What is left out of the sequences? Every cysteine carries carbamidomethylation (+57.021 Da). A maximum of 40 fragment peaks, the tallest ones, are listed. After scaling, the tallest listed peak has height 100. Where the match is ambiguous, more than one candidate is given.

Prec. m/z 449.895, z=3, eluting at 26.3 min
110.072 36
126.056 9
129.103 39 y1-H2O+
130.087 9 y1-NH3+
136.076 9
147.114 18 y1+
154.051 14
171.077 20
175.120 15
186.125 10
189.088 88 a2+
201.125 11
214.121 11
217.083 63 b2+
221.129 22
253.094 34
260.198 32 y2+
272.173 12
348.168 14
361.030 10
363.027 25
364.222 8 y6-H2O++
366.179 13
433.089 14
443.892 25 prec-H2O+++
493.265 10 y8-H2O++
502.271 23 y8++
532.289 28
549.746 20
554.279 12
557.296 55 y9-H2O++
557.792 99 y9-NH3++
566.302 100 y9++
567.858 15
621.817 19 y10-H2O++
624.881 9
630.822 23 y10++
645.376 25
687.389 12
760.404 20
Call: SEQEEEKVELK
Reliability: 99%
Chemical formula: C56H94N14O24 | Explained intensity: 59% | Protein's organism: Homo sapiens | Neutral mass: 1346.663 Da

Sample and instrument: The biological source of the sample is Homo sapiens. Fragmented by HCD.